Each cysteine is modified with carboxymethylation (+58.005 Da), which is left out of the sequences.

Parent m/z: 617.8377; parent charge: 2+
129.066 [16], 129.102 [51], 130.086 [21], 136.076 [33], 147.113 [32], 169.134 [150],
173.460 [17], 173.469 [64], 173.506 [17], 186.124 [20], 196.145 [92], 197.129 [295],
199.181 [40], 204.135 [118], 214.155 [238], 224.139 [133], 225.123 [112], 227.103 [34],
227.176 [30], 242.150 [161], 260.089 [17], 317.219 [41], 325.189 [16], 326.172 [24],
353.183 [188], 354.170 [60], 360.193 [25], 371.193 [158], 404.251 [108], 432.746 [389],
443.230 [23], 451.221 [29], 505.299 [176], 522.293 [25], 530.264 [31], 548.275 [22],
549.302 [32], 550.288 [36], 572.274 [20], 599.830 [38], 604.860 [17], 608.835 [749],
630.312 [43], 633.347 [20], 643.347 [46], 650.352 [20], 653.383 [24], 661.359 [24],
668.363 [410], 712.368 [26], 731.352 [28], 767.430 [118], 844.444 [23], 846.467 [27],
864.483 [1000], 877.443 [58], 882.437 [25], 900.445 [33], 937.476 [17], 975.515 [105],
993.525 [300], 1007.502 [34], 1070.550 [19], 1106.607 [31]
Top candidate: QLEPVYTSLGK
Probability: 99%
Runners-up: none
Calculated monoisotopic mass: 1233.6605 Da; Intensity explained: 88%; Bonds covered: 10 of 10; Precursor neutral mass: 1233.661 Da
Interpreted peaks:
129.066 [16] <unknown>, 129.102 [51] <y1-H2O>, 130.086 [21] <y1-NH3>, 136.076 [33] <Imm-Y>, 147.113 [32] <y1>, 169.134 [150] <int PV-CO>,
173.460 [17] <unknown>, 173.469 [64] <unknown>, 173.506 [17] <unknown>, 186.124 [20] <y2-H2O>, 196.145 [92] <unknown>, 197.129 [295] <int PV>,
199.181 [40] <unknown>, 204.135 [118] <y2>, 214.155 [238] <a2>, 224.139 [133] <b2-H2O>, 225.123 [112] <b2-NH3>, 227.103 [34] <int EP>,
227.176 [30] <unknown>, 242.150 [161] <b2>, 260.089 [17] <unknown>, 317.219 [41] <y3>, 325.189 [16] <unknown>, 326.172 [24] <y6-NH3++>,
353.183 [188] <b3-H2O>, 354.170 [60] <b3-NH3>, 360.193 [25] <int PVY>, 371.193 [158] <b3>, 404.251 [108] <y4>, 432.746 [389] <y8++>,
443.230 [23] <unknown>, 451.221 [29] <b4-NH3>, 505.299 [176] <y5>, 522.293 [25] <unknown>, 530.264 [31] <unknown>, 548.275 [22] <int PVYTS>,
549.302 [32] <b5-H2O>, 550.288 [36] <b5-NH3>, 572.274 [20] <unknown>, 599.830 [38] <unknown>, 604.860 [17] <unknown>, 608.835 [749] <p-H2O++>,
630.312 [43] <unknown>, 633.347 [20] <unknown>, 643.347 [46] <unknown>, 650.352 [20] <y6-H2O>, 653.383 [24] <unknown>, 661.359 [24] <int PVYTSL>,
668.363 [410] <y6>, 712.368 [26] <b6-H2O>, 731.352 [28] <unknown>, 767.430 [118] <y7>, 844.444 [23] <unknown>, 846.467 [27] <y8-H2O>,
864.483 [1000] <y8>, 877.443 [58] <unknown>, 882.437 [25] <unknown>, 900.445 [33] <b8-H2O>, 937.476 [17] <unknown>, 975.515 [105] <y9-H2O>,
993.525 [300] <y9>, 1007.502 [34] <unknown>, 1070.550 [19] <b10-H2O>, 1106.607 [31] <y10>

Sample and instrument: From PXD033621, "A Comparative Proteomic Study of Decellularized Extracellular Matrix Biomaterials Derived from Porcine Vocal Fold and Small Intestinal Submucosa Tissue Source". The sample analysed here came from Sus scrofa. Sample details: material: vocal fold; treatment: native (not decellularized). The peptides result from digestion with trypsin. Instrument | Orbitrap Fusion.